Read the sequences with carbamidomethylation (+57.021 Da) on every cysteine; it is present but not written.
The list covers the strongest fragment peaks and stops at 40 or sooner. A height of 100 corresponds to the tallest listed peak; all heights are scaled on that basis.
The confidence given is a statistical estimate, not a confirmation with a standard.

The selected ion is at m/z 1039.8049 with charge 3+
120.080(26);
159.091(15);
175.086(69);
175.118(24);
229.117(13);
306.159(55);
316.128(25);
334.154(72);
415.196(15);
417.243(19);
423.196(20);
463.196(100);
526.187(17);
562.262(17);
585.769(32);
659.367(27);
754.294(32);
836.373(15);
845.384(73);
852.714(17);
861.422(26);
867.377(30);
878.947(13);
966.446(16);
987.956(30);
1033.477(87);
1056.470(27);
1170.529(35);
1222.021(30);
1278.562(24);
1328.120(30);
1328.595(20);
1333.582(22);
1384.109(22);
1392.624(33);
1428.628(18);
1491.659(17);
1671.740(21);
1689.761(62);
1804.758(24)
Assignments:
175.118 → y1 +R
417.243 → y3 +LE
659.367 → y5 +LQ(deam)
861.422 → y7 +SD
1033.477 → y9 +GD
1170.529 → y10 +H
585.769 → y10(2+)
1333.582 → y11 +Y
1491.659 → y13 +GT
1689.761 → y15 +PT
845.384 → y15(2+)
987.956 → y18(2+) +GID
1056.470 → y19(2+) +H
1222.021 → y22(2+) +SDE
1278.562 → y23(2+) +I
1328.120 → y24(2+) +V
1392.624 → y25(2+) +E
334.154 → b2 +FW
463.196 → b3 +E
562.262 → b4 +V
1428.628 → b12
1671.740 → y15-H2O
836.373 → y15-H2O(2+)
1384.109 → y25-NH3(2+)
306.159 → a2
229.117 → internal-EV
316.128 → internal-WE
415.196 → internal-WEV
423.196 → internal-HGID
120.080 → imm. F
159.091 → imm. W
Plausible peptides:
- FWEVISDEHGIDPTGTYHGDSDLQ(deam)LER [secure, 99%]
Calculated monoisotopic mass: 3116.3999 Da | Precursor mass error: -2.3 ppm | Explained intensity: 81% | Backbone bonds with an ion: 15 of 26 | Order not shown by the fragments: F1-W2, S6-E8, G10-D12, P13-T14, G15-T16, G19-D20, S21-D22, L23-Q24, L25-E26

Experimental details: Sample species: Homo sapiens. Experimental condition: clinical group: histologically normal; time: fetal; material: testis; extract: basic reversed-phase peptide fractionation; method: basic reversed-phase fractionation, LTQ Orbitrap Elite; fraction: 04. The proteins were cleaved with trypsin. The data were collected using HCD fragmentation.